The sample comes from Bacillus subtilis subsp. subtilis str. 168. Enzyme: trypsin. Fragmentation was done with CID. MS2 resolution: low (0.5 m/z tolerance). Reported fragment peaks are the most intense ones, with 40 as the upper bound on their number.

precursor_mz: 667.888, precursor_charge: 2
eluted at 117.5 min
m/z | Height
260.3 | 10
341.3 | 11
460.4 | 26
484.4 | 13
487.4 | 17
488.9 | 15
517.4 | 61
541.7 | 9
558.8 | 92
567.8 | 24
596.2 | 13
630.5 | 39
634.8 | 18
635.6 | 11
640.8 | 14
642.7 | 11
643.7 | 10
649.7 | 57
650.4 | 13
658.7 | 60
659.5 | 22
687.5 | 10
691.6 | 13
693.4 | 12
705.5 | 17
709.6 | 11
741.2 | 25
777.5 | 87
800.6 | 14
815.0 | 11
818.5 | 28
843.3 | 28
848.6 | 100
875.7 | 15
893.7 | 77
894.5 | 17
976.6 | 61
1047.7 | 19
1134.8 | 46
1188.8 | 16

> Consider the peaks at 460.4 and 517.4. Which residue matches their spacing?
Delta = 57.0; match: glycine (G) (residue mass 57.0).

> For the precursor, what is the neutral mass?
The calculation (m/z − 1.00728) × 2 returns 1333.761 Da.

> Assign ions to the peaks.
460.4 is y4, 517.4 is y5 +G, 630.5 is y6 +I, 777.5 is y7 +F, 848.6 is y8 +A, 976.6 is y9 +Q, 488.9 is y9 2+, 1047.7 is y10 +A, 1134.8 is y11 +S, 567.8 is y11 2+, 487.4 is b5, 705.5 is b7 +AF, 818.5 is b8 +I, 875.7 is b9 +G, 1188.8 is b12 +SLL, 341.3 is b4-H2O, 687.5 is b7-H2O, 800.6 is b8-H2O, 260.3 is y2 or a3, 658.7 is precursor-H2O 2+

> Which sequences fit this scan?
LSSAQAFIGSLLK
Estimated probability: 99%

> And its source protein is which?
Protein DegV (degV, P32436), residues 173 to 185.